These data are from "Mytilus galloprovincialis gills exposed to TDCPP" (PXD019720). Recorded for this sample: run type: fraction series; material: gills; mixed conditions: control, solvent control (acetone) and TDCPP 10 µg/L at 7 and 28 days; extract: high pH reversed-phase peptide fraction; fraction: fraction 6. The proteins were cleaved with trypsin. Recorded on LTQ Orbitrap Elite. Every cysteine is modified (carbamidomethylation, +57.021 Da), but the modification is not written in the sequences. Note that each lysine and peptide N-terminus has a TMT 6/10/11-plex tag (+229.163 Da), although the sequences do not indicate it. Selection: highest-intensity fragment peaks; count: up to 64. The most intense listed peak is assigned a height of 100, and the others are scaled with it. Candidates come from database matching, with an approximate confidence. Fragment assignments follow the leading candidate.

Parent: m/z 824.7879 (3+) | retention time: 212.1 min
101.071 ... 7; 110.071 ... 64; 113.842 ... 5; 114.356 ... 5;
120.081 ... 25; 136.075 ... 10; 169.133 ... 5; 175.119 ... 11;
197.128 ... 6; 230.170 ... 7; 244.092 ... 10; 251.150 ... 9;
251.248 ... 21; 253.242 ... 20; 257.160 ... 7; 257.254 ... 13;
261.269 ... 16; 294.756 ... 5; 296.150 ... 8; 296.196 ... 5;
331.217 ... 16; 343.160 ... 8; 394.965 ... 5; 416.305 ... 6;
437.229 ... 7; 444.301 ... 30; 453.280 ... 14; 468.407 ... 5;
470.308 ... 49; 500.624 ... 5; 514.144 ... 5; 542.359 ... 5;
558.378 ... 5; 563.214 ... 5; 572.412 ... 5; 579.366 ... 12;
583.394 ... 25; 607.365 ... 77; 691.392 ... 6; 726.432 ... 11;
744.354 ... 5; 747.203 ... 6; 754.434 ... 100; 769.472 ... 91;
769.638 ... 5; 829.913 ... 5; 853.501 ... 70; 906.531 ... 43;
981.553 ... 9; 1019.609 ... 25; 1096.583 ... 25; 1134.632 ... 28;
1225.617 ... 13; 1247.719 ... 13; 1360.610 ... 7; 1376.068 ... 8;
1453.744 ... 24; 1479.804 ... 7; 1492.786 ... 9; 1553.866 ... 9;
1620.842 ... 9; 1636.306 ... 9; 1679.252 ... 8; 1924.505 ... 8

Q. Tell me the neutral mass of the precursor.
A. 2471.342 Da, where the mass equals 3 times (m/z − 1.00728).

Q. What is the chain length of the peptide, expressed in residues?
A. The peptide has 18 residues.

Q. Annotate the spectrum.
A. 175.119 = y1, 470.308 = y4, 583.394 = y5, 769.472 = y6, 906.531 = y7, 1019.609 = y8, 1134.632 = y9, 1247.719 = y10, 331.217 = b1, 444.301 = b2, 607.365 = b3, 754.434 = b4, 853.501 = b5, 981.553 = b6, 1096.583 = b7, 1225.617 = b8, 1453.744 = b10, 257.160 = y2-NH3, 453.280 = y4-NH3, 416.305 = a2, 579.366 = a3, 726.432 = a4, 169.133 = internal-PV-CO, 197.128 = internal-PV, 244.092 = internal-QD, 251.150 = internal-LH, 296.196 = internal-PVV, 343.160 = internal-VQD, 437.229 = internal-LHW, 101.071 = immonium Q, 110.071 = immonium H, 120.081 = immonium F, 136.075 = immonium Y, 230.170 = intact tag

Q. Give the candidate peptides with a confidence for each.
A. TLYFVQDELDLHWIPVVR 0.99

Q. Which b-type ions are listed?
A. b1, b2, b3, b4, b5, b6, b7, b8 and b10.

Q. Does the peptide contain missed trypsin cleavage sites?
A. Zero missed sites.

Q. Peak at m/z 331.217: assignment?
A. What appears at m/z 331.217 is b1, namely the first residue (T), charge 1+.

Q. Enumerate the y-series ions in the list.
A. y1, y4, y5, y6, y7, y8, y9 and y10.